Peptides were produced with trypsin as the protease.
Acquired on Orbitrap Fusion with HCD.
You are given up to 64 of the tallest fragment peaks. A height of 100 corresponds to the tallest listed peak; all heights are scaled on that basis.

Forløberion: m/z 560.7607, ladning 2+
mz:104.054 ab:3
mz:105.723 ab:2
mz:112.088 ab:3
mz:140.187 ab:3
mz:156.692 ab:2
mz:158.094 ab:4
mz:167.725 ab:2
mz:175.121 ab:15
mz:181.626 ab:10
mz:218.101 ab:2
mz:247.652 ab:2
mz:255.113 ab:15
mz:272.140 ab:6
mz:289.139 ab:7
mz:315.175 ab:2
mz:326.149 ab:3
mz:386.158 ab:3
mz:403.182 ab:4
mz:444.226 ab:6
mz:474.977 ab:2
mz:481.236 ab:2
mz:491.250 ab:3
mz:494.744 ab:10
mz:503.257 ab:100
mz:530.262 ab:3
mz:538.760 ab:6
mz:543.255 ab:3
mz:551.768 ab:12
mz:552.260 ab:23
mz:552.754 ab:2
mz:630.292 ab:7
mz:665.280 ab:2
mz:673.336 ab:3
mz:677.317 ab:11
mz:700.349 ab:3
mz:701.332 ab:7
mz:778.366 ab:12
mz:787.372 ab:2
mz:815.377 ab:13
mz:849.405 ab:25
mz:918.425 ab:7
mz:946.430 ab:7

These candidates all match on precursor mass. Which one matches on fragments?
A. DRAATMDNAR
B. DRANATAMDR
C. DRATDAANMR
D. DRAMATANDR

(C)

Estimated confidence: confident
Matched peaks: 503.257 -> y9++, 849.405 -> y8+, 552.260 -> prec-NH3++, 255.113 -> b2-NH3+, 175.121 -> y1+, 815.377 -> b8+, 778.366 -> y7+, 551.768 -> prec-H2O++, 677.317 -> y6+, 494.744 -> y9-NH3++, 701.332 -> b7+, 630.292 -> b6+, 918.425 -> a9+, 289.139 -> y2-NH3+, 946.430 -> b9+, 272.140 -> b2+, 444.226 -> b4+, 158.094 -> y1-NH3+, 403.182 -> y3-NH3+, 326.149 -> b3-NH3+, 104.054 -> imm M, 673.336 -> a7+, 491.250 -> y4+, 112.088 -> imm R-NH3